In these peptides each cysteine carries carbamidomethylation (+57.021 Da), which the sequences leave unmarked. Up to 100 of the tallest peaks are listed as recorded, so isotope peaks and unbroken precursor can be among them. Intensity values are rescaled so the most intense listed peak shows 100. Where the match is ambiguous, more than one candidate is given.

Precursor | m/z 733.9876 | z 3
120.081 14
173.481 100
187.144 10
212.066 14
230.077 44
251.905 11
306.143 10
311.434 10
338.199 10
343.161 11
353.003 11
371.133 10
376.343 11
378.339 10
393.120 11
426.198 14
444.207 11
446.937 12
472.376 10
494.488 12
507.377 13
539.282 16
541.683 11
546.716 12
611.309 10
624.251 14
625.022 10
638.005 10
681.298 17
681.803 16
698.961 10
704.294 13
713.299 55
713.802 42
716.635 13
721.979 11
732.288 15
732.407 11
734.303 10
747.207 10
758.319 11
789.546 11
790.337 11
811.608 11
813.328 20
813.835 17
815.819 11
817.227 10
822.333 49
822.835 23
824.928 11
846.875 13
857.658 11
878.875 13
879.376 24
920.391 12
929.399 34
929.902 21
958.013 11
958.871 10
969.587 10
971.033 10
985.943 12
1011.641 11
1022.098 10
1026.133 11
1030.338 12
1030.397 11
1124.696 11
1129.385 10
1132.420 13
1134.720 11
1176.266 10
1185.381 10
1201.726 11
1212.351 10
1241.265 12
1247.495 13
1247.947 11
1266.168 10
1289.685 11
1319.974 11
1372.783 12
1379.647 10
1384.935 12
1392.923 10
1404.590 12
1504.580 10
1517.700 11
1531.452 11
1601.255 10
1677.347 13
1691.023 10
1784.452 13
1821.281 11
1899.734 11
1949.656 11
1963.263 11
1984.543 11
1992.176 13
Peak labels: 713.299 y12^2, 822.333 y13^2 +W(diox), 878.875 y14^2 +L, 929.399 y15^2 +T, 985.943 y16^2 +L, 230.077 b2 +DN, 343.161 b3 +L, 444.207 b4 +T, 681.298 y12-64^2, 704.294 y12-18^2, 790.337 y13-64^2, 813.328 y13-18^2, 846.875 y14-64^2, 920.391 y15-18^2, 212.066 b2-18, 426.198 b4-18, 539.282 b5-18, 681.803 y12-64^2 13C, 713.802 y12^2 13C, 813.835 y13-18^2 13C, 822.835 y13^2 13C, 879.376 y14^2 13C, 929.902 y15^2 13C
Possible sequences: {"DNLTLW(diox)TSEM(ox)QDDDKNRA": "tentative"}
Observed mass: 2198.941 Da

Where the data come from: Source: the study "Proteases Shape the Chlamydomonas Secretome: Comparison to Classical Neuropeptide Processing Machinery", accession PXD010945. Sample organism: Chlamydomonas reinhardtii. Sample details: material: soluble secretome of mating gametes; extract: SDS-PAGE gel slice, tryptic digest. Digestion was done with trypsin. The instrument in this experiment was Orbitrap Fusion; ions were fragmented by HCD.